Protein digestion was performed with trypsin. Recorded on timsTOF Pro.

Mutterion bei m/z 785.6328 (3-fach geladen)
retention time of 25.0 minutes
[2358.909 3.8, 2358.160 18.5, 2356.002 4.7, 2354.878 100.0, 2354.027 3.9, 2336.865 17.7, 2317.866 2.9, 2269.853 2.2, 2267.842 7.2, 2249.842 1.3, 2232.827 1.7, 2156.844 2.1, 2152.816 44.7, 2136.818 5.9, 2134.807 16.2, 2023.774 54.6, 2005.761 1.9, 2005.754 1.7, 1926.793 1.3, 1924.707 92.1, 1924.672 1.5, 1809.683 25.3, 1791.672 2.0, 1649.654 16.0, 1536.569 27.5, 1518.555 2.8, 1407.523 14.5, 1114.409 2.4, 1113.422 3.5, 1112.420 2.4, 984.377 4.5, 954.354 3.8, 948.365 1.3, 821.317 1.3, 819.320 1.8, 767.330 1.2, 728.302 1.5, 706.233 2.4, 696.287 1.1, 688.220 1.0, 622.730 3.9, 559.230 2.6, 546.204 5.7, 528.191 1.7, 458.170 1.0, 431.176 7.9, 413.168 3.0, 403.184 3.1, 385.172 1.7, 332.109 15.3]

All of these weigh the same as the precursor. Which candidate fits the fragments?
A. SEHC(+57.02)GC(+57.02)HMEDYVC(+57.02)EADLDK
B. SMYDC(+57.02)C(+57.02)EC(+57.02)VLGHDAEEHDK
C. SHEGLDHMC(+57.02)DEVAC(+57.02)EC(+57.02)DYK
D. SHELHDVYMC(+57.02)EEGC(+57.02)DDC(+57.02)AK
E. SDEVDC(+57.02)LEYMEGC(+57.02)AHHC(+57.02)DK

(E)
Matches among the b and y ions: 1 for A, 2 for B, 2 for C, 1 for D and 20 for E.

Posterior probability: 0.99
Ion assignments: 2354.878 p, 1924.707 y15, 2023.774 y16, 2152.816 y17, 1536.569 y12, 1809.683 y14, 2134.807 y17-H2O, 1649.654 y13, 332.109 b3, 1407.523 y11, 431.176 b4, 2267.842 y18, 546.204 b5, 984.377 y8, 622.730 y10++, 1113.422 y9, 403.184 a4, 413.168 b4-H2O, 1518.555 y12-H2O, 559.230 y4, 706.233 b6, 1791.672 y14-H2O, 2005.761 y16-H2O, 819.320 b7, 528.191 b5-H2O, 2249.842 y18-H2O, 948.365 b8, 767.330 y6, 696.287 y5, 688.220 b6-H2O